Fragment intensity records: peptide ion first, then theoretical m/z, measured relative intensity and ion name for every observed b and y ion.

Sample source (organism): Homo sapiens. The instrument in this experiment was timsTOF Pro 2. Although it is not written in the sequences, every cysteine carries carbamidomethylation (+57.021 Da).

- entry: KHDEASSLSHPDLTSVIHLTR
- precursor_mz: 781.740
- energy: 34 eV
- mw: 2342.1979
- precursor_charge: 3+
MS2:
266.161 67 b2;
381.188 30 b3;
510.231 34 b4;
526.310 68 y4;
546.757 41 b10^2;
581.268 33 b5;
595.283 86 b11^2;
626.356 89 y11^2;
639.394 14 y5;
652.797 46 b12^2;
694.886 29 y12^2;
738.402 51 y13^2;
755.332 33 b7;
759.863 51 b14^2;
825.494 50 y7;
852.913 100 b16^2;
881.976 64 y16^2;
909.455 42 b17^2;
926.542 30 y8;
955.448 30 b9;
1039.529 50 y19^2;
1039.626 33 y9;
1092.507 13 b10;
1108.059 32 y20^2;
1251.706 67 y11
END

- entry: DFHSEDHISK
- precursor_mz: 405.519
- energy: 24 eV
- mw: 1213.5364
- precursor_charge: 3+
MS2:
234.145 58 y2;
347.229 15 y3;
400.162 30 b3;
408.198 73 y7^2;
434.665 85 b7^2;
476.728 100 y8^2;
484.288 38 y4;
599.315 33 y5;
616.236 36 b5;
731.263 15 b6;
815.389 35 y7;
868.322 17 b7
END

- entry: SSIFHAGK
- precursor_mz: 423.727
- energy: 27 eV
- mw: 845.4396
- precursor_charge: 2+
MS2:
275.171 23 y3;
412.230 52 y4;
435.224 8 b4;
559.299 100 y5;
572.283 17 b5;
643.320 7 b6;
672.383 9 y6;
759.415 15 y7
END

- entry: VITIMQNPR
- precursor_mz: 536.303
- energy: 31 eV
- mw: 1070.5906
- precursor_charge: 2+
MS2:
213.160 6 b2;
272.172 6 y2;
314.207 7 b3;
386.215 6 y3;
427.292 2 b4;
514.273 20 y4;
558.332 1 b5;
645.314 57 y5;
686.391 1 b6;
758.398 34 y6;
800.433 1 b7;
859.445 100 y7;
972.530 5 y8
END

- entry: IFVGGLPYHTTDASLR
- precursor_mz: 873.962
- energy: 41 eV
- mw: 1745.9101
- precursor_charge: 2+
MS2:
261.160 56 b2;
360.228 67 b3;
375.235 33 y3;
417.250 46 b4;
446.272 100 y4;
474.271 63 b5;
587.355 97 b6;
662.347 52 y6;
684.408 27 b7;
763.394 16 y7;
847.471 34 b8;
900.453 15 y8;
1063.517 29 y9;
1160.569 25 y10
END

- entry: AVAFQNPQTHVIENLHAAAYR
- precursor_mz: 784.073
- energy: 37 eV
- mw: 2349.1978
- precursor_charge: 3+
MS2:
242.150 42 b3;
338.182 68 y2;
344.680 76 y6^2;
389.218 66 b4;
401.222 81 y7^2;
409.219 62 y3;
458.243 91 y8^2;
480.257 64 y4;
517.277 14 b5;
522.765 35 y9^2;
551.294 84 y5;
597.307 47 b11^2;
628.841 73 y11^2;
631.320 28 b6;
688.353 65 y6;
697.370 59 y12^2;
728.373 15 b7;
747.894 70 y13^2;
801.437 53 y7;
860.450 100 y15^2;
915.480 15 y8;
917.471 73 y16^2;
981.501 68 y17^2;
1044.522 39 y9;
1055.035 68 y18^2;
1090.553 34 y19^2
END

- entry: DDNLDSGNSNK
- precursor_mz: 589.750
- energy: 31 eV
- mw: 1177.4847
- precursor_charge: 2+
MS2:
231.061 53 b2;
261.156 40 y2;
345.104 44 b3;
348.188 10 y3;
458.188 47 b4;
519.252 57 y5;
573.215 69 b5;
606.284 100 y6;
721.311 76 y7;
834.395 63 y8;
918.344 38 b9;
948.438 53 y9;
1032.386 33 b10
END

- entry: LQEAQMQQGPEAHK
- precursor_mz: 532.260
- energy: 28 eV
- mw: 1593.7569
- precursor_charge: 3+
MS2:
242.150 16 b2;
284.172 35 y2;
319.666 43 y6^2;
355.209 38 y3;
371.193 28 b3;
383.696 41 y7^2;
442.230 34 b4;
484.251 16 y4;
513.245 43 y9^2;
570.288 43 b5;
577.275 34 y10^2;
581.304 49 y5;
612.793 31 y11^2;
638.326 100 y6;
677.314 66 y12^2;
701.329 18 b6;
741.344 21 y13^2;
766.384 49 y7;
829.387 19 b7;
894.443 9 y8;
1025.483 16 y9
END

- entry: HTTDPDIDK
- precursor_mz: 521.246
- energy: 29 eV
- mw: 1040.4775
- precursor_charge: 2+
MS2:
239.114 33 b2;
262.140 43 y2;
340.162 22 b3;
375.224 52 y3;
455.188 96 b4;
490.251 14 y4;
552.241 48 b5;
587.304 100 y5;
667.268 60 b6;
702.330 13 y6;
780.352 13 b7;
803.378 29 y7;
895.379 22 b8;
904.426 23 y8
END

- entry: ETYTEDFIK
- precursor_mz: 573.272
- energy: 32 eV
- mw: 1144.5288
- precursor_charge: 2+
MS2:
231.098 77 b2;
260.197 9 y2;
394.161 38 b3;
407.265 21 y3;
495.209 49 b4;
522.292 62 y4;
651.335 75 y5;
739.278 20 b6;
752.383 100 y6;
915.446 58 y7;
1016.494 22 y8
END

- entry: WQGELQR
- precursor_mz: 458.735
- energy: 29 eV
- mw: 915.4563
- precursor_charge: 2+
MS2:
303.178 25 y2;
315.145 13 b2;
416.262 18 y3;
501.209 6 b4;
545.304 19 y4;
602.326 100 y5;
730.384 51 y6
END